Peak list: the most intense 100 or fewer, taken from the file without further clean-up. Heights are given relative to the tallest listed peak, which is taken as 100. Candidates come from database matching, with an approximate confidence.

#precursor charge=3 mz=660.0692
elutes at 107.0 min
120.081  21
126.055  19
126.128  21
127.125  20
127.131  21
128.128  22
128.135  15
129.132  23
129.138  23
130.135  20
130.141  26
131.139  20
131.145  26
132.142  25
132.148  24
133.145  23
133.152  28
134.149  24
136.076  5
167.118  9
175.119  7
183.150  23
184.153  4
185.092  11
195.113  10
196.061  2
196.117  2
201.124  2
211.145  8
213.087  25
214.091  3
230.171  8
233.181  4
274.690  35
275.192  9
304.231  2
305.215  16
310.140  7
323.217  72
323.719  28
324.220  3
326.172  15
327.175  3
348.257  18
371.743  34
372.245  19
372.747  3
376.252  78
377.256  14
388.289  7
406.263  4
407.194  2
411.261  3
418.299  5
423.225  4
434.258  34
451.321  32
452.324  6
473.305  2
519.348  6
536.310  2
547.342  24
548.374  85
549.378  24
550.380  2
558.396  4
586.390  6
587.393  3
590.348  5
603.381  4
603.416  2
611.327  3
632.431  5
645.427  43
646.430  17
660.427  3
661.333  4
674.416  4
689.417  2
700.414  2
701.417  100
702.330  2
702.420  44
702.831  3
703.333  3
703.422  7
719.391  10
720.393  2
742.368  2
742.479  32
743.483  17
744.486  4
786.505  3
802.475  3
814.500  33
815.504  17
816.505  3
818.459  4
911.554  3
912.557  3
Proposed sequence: (+304.21)-APLDIPIPDPPPK(+304.21) (99%)
Modifications: a TMTpro tag on the N-terminus and a TMTpro tag on K13
Chemical formula: C81[13C]14H154N16[15N]4O24
Theoretical neutral mass: 1977.1796 Da
Intensity explained: 86%
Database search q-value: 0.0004
Observed mass: 1977.186 Da
Peak assignments: tag reporter at 126.13, tag reporter at 127.13, tag reporter at 127.13, tag reporter at 128.13, tag reporter at 128.14, tag reporter at 129.13, tag reporter at 129.14, tag reporter at 130.14, tag reporter at 130.14, tag reporter at 131.14, tag reporter at 131.15, tag reporter at 132.14, tag reporter at 132.15, tag reporter at 133.15, tag reporter at 133.15, tag reporter at 134.15, int(PP-CO) at 167.12, int(PL-CO) at 183.15, int(PL-CO) 13C at 184.15, int(PD-CO) at 185.09, int(PP) at 195.11, int(PP) 13C at 196.12, int(PL) at 211.15, int(PD) at 213.09, int(PD) 13C at 214.09, y2^2+ at 274.69, y2^2+ 13C at 275.19, whole tag at 305.22, int(PDP) at 310.14, y3^2+ at 323.22, y3^2+ 13C at 323.72, y3^2+ 13C2 at 324.22, int(PLD) at 326.17, int(PLD) 13C at 327.18, a1 at 348.26, y4^2+ at 371.74, y4^2+ 13C at 372.25, y4^2+ 13C2 at 372.75, b1 at 376.25, b1 13C at 377.26, int(PDPP) at 407.19, int(PIPD) at 423.23, y1 at 451.32, y1 13C at 452.32, b2 at 473.31, int(PLDIP) at 536.31, y2 at 548.37, y2 13C at 549.38, y2 13C2 at 550.38, a3 at 558.40, b3 at 586.39, b3 13C at 587.39, y3 at 645.43, y3 13C at 646.43, b4 at 701.42, b4 13C at 702.42, b4 13C2 at 703.42, y4 at 742.48, y4 13C at 743.48, y4 13C2 at 744.49, a5 at 786.51, b5 at 814.50, b5 13C at 815.50, b5 13C2 at 816.51, b6 at 911.55, b6 13C at 912.56

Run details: Sample origin: Rattus norvegicus. Conditions of this sample: material: whole brain. Peptides were produced with trypsin as the protease. These are HCD spectra acquired on Orbitrap Fusion.